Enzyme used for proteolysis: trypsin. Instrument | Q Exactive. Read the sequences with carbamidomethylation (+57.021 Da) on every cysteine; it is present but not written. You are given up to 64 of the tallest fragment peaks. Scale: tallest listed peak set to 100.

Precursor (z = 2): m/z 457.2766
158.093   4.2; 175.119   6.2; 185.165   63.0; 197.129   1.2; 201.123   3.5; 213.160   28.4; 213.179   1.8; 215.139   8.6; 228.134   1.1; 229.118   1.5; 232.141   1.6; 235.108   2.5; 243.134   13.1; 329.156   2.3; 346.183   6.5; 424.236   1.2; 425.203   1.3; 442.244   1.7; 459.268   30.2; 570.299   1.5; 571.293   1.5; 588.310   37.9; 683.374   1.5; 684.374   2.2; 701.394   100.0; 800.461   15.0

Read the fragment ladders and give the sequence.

The precursor ion (m/z 457.2766, charge 2+) has a neutral mass of 912.539 Da.

Here is the y series, read from the C-terminus and starting from water plus a proton (19.018):
y1 175.119: +156.101 = R
y2 232.141: +57.022 = G
y3 346.183: +114.042 = N
y4 459.268: +113.085 = L/I
y5 588.310: +129.042 = E
y6 701.394: +113.084 = L/I
y7 800.461: +99.067 = V
The last y ion falls 113.08 short of MH+, which corresponds to L/I

Record: peptide IVIELNGR, matched; mass 912.539 Da, calculated. These steps cannot tell L from I.

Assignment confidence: 99%
Peak labels:
| m/z | ion |
|---|---|
| 158.093 | y1-NH3 |
| 175.119 | y1 |
| 185.165 | a2 |
| 213.160 | b2 |
| 215.139 | int IE-CO |
| 228.134 | int LN |
| 232.141 | y2 |
| 243.134 | int IE |
| 329.156 | y3-NH3 |
| 346.183 | y3 |
| 442.244 | y4-NH3 |
| 459.268 | y4 |
| 570.299 | y5-H2O |
| 588.310 | y5 |
| 684.374 | y6-NH3 |
| 701.394 | y6 |
| 800.461 | y7 |